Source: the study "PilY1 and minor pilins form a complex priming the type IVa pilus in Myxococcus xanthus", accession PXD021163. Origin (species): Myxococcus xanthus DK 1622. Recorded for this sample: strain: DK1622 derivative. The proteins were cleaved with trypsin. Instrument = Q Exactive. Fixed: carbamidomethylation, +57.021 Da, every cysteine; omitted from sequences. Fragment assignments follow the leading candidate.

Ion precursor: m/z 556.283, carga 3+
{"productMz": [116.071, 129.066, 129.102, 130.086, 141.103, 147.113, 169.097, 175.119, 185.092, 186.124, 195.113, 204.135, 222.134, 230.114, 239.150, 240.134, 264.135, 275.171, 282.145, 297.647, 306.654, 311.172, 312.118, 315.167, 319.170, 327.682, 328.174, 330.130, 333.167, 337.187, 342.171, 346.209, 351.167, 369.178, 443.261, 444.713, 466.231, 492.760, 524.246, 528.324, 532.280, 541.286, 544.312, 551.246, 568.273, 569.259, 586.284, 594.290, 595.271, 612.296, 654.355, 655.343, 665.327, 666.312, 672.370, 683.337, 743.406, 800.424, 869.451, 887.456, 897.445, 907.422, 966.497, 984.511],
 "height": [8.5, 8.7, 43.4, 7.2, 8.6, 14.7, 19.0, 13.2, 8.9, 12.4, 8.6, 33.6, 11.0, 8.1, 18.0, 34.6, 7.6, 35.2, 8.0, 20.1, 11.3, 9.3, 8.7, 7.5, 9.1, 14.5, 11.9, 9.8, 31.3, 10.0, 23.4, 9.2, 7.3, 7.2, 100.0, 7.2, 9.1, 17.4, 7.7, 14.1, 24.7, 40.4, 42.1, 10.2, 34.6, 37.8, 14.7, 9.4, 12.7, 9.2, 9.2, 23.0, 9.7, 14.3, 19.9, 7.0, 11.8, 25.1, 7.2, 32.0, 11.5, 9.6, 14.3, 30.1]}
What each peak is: {"internal GA": 129.066, "y1-H2O": 129.102, "y1-NH3": 130.086, "internal AP-CO": 141.103, "y1": 147.113, "internal AP": 169.097, "b3-NH3++": 185.092, "y2-H2O": 186.124, "internal PP": 195.113, "y2": 204.135, "y5++": 222.134, "internal QT": 230.114, "b2-H2O": 239.150, "b2-NH3": 240.134, "internal PPS-H2O": 264.135, "y3": 275.171, "internal PPS": 282.145, "internal EEA-H2O": 312.118, "y7-H2O++": 327.682, "y7-NH3++": 328.174, "internal EEA": 330.130, "b6-H2O++": 333.167, "b6++": 342.171, "y4": 346.209, "b3-NH3": 369.178, "y5": 443.261, "y11++": 492.760, "y12-H2O++": 532.280, "y12++": 541.286, "y6": 544.312, "b5-H2O": 568.273, "b5-NH3": 569.259, "b5": 586.284, "y7-H2O": 654.355, "y7-NH3": 655.343, "b6-H2O": 665.327, "b6-NH3": 666.312, "y7": 672.370, "b6": 683.337, "y8": 743.406, "y9": 800.424, "y10-H2O": 869.451, "y10": 887.456, "b9-NH3": 907.422, "y11-H2O": 966.497, "y11": 984.511}
Interpretation: QKEEAPPSGAQTPAAGK
Confidence in the match: firm
Other candidates: none close
Bonds covered: 12 of 16 | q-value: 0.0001 | Protein: Lipoprotein, BMP family (MXAN_5711, Q1D0H4) | Position in protein: 20-36 | Protein's organism: Myxococcus xanthus | Measured neutral mass: 1665.827 Da